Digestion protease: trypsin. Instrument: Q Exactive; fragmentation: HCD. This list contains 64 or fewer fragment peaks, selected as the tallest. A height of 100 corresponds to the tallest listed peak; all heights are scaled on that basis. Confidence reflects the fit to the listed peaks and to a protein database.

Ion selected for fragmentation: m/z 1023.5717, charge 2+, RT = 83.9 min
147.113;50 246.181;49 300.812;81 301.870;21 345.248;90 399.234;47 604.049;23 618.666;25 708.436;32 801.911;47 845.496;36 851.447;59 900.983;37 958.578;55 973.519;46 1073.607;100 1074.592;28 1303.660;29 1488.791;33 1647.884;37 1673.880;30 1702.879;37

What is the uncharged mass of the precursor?
It is 2045.129 Da, since (m/z − 1.00728) × 2 gives that value.

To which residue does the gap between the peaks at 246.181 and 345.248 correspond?
The residue mass of valine (V) is 99.068, which matches the gap of 99.067.

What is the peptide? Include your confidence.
{"LERPVIHIDQTGENVVVK": 0.99}

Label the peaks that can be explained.
1073.607 → b9+
345.248 → y3+
851.447 → b15++
958.578 → b8+
147.113 → y1+
246.181 → y2+
399.234 → b3+
801.911 → b14++
973.519 → y9+
900.983 → b16++
1647.884 → y15+
845.496 → b7+
1488.791 → b13+
708.436 → b6+